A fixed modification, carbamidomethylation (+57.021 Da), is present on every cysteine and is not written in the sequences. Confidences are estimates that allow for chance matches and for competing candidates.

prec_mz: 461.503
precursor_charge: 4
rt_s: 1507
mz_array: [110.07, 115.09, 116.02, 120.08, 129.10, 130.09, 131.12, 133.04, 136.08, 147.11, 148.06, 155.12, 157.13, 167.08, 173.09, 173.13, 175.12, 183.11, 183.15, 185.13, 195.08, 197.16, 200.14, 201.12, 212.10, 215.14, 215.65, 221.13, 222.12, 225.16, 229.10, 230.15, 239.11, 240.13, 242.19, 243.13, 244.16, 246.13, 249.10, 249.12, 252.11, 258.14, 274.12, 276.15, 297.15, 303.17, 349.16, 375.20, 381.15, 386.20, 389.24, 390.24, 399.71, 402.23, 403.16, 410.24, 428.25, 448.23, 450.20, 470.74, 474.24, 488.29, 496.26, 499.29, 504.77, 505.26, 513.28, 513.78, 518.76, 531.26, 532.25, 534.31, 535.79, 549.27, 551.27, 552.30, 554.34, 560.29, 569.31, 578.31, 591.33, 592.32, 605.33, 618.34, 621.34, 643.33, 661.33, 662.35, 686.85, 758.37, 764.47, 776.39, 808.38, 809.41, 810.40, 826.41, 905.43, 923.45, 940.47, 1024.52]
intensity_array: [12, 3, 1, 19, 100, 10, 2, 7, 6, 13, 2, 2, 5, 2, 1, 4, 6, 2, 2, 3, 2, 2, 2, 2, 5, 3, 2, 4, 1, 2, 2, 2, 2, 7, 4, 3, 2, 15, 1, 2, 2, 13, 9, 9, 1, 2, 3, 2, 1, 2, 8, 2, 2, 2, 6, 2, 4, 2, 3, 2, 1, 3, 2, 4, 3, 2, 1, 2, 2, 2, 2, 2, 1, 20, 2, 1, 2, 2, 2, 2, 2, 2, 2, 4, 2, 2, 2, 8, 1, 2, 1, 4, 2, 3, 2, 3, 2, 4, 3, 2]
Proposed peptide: LKPNHTKTFNICLEK
Estimated confidence: very high
Calculated mass: 1841.9822 Da | Explained intensity: 58% | Measured neutral mass: 1841.983 Da | Order not shown by the fragments: L1-K2, P3-K7
Peak annotations: 129.10 = y1-H2O; 549.27 = y4; 120.08 = F immonium; 258.14 = y2-H2O; 147.11 = y1; 110.07 = H immonium; 130.09 = y1-NH3; 276.15 = y2; 389.24 = y3; 662.35 = y5; 133.04 = C(cam) immonium; 403.16 = internal-CLE; 242.19 = b2; 923.45 = y7; 776.39 = y6; 349.16 = internal-PNH; 410.24 = b7 2+; 375.20 = internal-FNI; 591.33 = b10 2+; 534.31 = b9 2+; 532.25 = y4-NH3; 531.26 = y4-H2O; 1024.52 = y8; 578.31 = internal-PNHTK; 225.16 = b2-NH3; 686.85 = y11-H2O 2+

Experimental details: Recorded for this sample: run type: standard. The peptide ions were fragmented by HCD. Source: synthetic peptides.